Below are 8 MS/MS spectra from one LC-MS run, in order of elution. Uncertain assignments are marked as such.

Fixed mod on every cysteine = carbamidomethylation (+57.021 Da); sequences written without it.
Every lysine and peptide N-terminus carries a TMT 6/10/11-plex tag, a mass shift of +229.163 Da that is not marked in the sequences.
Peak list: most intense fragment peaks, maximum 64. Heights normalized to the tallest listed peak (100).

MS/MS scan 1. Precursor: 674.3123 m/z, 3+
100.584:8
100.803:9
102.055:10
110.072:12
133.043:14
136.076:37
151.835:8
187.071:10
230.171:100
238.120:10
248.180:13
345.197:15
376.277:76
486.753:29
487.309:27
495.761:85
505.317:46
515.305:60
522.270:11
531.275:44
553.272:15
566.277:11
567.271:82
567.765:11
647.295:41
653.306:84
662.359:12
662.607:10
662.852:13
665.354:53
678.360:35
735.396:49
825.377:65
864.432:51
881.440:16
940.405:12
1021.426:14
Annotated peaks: no ion series assigned
Possible identities: no peptide assigned
Neutral mass: 2019.915 Da

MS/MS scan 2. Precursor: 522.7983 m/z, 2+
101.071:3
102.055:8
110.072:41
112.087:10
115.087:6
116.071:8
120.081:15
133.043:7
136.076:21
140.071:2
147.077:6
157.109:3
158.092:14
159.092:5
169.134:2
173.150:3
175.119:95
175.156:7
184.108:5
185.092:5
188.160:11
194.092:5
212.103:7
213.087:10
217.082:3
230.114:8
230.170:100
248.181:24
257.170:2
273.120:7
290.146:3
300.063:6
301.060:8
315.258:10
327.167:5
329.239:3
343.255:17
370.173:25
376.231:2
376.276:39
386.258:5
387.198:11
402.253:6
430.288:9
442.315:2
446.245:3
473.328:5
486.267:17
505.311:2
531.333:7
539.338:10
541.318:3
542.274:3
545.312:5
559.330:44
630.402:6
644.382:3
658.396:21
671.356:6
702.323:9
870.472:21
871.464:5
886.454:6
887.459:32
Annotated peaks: no ion series assigned
Possible identities: not identified
Neutral mass: 1043.582 Da

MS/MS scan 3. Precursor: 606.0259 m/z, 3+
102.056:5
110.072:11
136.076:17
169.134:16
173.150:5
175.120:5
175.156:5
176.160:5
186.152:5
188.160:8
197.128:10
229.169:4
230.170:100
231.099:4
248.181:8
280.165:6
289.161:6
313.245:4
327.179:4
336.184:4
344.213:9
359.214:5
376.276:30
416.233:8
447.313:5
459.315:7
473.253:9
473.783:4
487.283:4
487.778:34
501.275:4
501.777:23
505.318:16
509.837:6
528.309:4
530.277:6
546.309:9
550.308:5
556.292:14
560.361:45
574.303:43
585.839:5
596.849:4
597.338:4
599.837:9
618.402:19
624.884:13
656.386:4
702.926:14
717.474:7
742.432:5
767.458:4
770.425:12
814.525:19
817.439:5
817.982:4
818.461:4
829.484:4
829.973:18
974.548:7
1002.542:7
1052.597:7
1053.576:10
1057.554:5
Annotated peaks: no ion series assigned
Possible identities: no reliable match
Neutral mass: 1815.056 Da

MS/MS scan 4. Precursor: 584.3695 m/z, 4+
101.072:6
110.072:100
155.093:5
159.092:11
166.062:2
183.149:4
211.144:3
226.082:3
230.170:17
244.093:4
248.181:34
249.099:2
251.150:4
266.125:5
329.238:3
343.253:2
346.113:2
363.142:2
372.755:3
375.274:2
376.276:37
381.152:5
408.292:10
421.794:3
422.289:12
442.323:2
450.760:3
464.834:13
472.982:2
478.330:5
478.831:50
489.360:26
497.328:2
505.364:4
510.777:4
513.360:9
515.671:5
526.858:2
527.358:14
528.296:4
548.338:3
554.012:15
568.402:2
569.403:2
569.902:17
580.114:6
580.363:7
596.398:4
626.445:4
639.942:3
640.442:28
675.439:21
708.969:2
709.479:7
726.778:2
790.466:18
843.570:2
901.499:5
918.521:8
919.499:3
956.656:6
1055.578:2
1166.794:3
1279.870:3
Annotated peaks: no ion series assigned
Possible identities: unassigned
Neutral mass: 2333.449 Da

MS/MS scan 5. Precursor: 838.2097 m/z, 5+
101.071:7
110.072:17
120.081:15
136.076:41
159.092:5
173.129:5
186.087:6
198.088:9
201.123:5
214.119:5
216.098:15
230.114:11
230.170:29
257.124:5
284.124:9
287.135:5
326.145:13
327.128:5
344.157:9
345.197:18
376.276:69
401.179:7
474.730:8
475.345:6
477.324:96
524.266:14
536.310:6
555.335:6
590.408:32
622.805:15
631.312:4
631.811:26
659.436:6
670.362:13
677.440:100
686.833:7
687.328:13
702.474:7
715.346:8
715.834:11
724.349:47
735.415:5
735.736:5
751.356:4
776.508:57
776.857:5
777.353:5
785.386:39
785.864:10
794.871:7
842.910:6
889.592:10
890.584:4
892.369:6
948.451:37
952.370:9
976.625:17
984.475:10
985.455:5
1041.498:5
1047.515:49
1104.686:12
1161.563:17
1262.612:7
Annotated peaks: no ion series assigned
Possible identities: none found
Neutral mass: 4186.012 Da

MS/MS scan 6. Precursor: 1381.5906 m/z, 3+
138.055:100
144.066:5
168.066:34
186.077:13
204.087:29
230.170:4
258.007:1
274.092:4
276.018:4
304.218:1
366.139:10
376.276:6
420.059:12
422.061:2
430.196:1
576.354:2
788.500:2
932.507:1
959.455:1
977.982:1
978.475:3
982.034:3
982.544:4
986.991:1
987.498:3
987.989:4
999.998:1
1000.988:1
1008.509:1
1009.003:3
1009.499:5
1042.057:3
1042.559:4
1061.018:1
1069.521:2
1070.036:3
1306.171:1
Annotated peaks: no ion series assigned
Possible identities: no peptide assigned
Neutral mass: 4141.750 Da

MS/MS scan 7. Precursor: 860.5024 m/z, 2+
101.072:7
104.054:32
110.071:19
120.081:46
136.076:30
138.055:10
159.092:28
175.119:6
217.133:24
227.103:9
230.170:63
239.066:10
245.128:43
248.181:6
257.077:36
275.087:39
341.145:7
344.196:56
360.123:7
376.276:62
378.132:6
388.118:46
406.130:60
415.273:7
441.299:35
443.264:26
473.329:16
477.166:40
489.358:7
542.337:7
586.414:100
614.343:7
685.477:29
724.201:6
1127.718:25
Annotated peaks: no ion series assigned
Possible identities: unknown
Neutral mass: 1718.990 Da

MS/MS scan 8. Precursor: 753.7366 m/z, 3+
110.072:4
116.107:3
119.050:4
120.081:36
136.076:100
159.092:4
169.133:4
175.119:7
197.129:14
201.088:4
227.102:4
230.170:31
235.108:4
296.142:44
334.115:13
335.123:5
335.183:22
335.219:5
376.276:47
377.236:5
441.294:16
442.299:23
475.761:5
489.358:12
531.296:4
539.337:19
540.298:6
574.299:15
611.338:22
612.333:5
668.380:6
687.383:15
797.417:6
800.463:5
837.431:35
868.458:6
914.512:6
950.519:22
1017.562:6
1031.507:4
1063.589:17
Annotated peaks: no ion series assigned
Possible identities: unidentified
Neutral mass: 2258.188 Da

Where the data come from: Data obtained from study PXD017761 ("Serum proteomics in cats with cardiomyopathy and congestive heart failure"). Taxonomy: Felis catus. Sample details: material: serum. Proteolysis: trypsin. The spectra were recorded on Q Exactive.